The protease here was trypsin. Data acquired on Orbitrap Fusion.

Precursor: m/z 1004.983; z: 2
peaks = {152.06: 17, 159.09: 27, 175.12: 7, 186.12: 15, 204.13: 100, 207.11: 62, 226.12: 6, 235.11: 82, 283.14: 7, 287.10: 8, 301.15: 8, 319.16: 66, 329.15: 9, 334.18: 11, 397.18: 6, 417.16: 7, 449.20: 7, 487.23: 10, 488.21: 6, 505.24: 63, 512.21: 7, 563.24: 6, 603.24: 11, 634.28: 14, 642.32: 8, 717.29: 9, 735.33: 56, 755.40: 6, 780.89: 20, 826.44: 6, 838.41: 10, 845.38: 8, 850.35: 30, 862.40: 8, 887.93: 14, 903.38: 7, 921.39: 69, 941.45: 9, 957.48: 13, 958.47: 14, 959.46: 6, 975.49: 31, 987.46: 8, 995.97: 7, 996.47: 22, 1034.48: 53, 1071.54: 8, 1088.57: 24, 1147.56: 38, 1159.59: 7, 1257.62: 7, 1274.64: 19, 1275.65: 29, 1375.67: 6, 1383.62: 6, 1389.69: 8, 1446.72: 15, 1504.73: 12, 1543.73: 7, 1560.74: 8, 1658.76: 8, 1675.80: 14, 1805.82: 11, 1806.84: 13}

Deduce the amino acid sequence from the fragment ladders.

The neutral mass calculated from the precursor m/z 1004.983 and charge 2+ is 2007.951 Da.

y series | from C-terminus | start H2O + H+ (19.018):
y2 204.13: +185.11 = a gap that may be G + K (this step gives no order)
y3 319.16: +115.03 = D
y4 505.24: +186.08 = W
y5 634.28: +129.04 = E
y6 735.33: +101.05 = T
y7 850.35: +115.02 = D
y8 921.39: +71.04 = A
y9 1034.48: +113.09 = L/I
y10 1147.56: +113.08 = L/I
y11 1275.65: +128.09 = K
y12 1389.69: +114.04 = N
y13 1446.72: +57.03 = G
y14 1560.74: +114.02 = N
Between the last y ion and the whole peptide (MH+): 448.22 = a stretch of undetermined residues

b ions: N-terminus first, starting mass one proton (1.007):
b2 235.11: +234.10 = a gap that may be A + Y, or F + S, or H + P (this step gives no order)
b3 334.18: +99.07 = V
b4 449.20: +115.02 = D
b5 563.24: +114.04 = N
b(n) 862.40: +299.16 = a gap that may be L/I + W (this step gives no order)
b(n) 975.49: +113.09 = L/I
b(n) 1088.57: +113.08 = L/I
b(n) 1274.64: +186.07 = a gap that may be W, or A + D, or E + G (this step gives no order)
b(n) 1375.67: +101.03 = T
b(n) 1504.73: +129.06 = E

Reading, N- to C-terminus: {234.10}VDNGNKLLADTEWD{185.11} (unresolved stretches are given as masses). L = Leu or Ile.

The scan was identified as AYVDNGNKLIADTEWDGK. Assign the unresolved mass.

Gap 234.10 -> AY (234.100)
Gap 185.11 -> GK (185.116)
Calculated mass 2007.954 Da; observed 2007.951 Da.

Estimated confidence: 99%
Assigned peaks:
204.13 → y2
235.11 → b2
921.39 → y8
319.16 → y3
505.24 → y4
207.11 → a2
735.33 → y6
1034.48 → y9
1147.56 → y10
975.49 → b9
850.35 → y7
1275.65 → y11
159.09 → imm W
1088.57 → b10
996.47 → precursor-NH3(2+)
780.89 → y14(2+)
1274.64 → b12
186.12 → y2-H2O
1446.72 → y13
634.28 → y5
958.47 → b9-NH3
887.93 → y16(2+)
1675.80 → y15
957.48 → b9-H2O
1504.73 → b14
1805.82 → b16
334.18 → b3
603.24 → b6-NH3
487.23 → y4-H2O
838.41 → y15(2+)
329.15 → internal VDN
717.29 → b7-NH3
1560.74 → y14
1071.54 → b10-NH3
287.10 → internal DNG
1389.69 → y12
301.15 → y3-H2O
862.40 → b8
845.38 → b8-NH3
1658.76 → y15-NH3
417.16 → internal ADTE
1543.73 → y14-NH3
995.97 → precursor-H2O(2+)
449.20 → b4
903.38 → y8-H2O
488.21 → y4-NH3
1375.67 → b13
563.24 → b5